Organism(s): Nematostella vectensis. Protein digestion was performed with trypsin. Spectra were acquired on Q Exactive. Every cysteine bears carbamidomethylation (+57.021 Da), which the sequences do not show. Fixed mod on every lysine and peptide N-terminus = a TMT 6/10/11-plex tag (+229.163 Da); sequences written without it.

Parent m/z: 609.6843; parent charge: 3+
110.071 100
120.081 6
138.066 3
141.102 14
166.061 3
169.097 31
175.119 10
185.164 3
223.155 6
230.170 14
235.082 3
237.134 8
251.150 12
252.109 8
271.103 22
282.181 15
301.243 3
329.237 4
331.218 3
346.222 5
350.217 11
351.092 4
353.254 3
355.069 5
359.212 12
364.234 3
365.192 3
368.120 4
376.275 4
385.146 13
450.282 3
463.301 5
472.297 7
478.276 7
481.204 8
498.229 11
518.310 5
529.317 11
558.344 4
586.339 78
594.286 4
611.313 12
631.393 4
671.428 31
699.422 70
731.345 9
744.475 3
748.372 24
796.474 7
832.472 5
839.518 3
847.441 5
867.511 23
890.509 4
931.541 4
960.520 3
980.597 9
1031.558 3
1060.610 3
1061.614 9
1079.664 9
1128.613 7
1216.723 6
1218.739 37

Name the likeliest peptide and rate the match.
#1 ELGGIPALVHLLNHD, firm

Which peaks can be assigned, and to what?
immonium H 110.071 | internal PA-CO 141.102 | internal PA 169.097 | internal HL-CO 223.155 | tag ion 230.170 | internal VH 237.134 | internal HL 251.150 | internal NH 252.109 | y2+ 271.103 | internal IPA 282.181 | a1+ 331.218 | internal LVH 350.217 | b1+ 359.212 | internal HLL 364.234 | internal LNH 365.192 | y3-NH3+ 368.120 | y3+ 385.146 | internal LVHL 463.301 | b2+ 472.297 | internal HLLN 478.276 | y4-NH3+ 481.204 | y4+ 498.229 | internal PALVH 518.310 | b3+ 529.317 | a4+ 558.344 | b4+ 586.339 | y5-NH3+ 594.286 | y5+ 611.313 | internal PALVHL 631.393 | a5+ 671.428 | b5+ 699.422 | y6-NH3+ 731.345 | y6+ 748.372 | b6+ 796.474 | a7+ 839.518 | y7+ 847.441 | b7+ 867.511 | y8+ 960.520 | b8+ 980.597 | y9+ 1031.558 | b9+ 1079.664 | y10+ 1128.613 | b10+ 1216.723

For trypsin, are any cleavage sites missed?
No missed sites.

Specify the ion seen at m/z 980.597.
The peak at m/z 980.597 comes from b8+, that is, the first 8 residues (ELGGIPAL), charge 1+.

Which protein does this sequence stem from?
Uncharacterized protein (NEMVEDRAFT_v1g50978, A7S9K2), residues 42 to 56.

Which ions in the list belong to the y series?
y2, y3, y4, y5, y6, y7, y8, y9 and y10.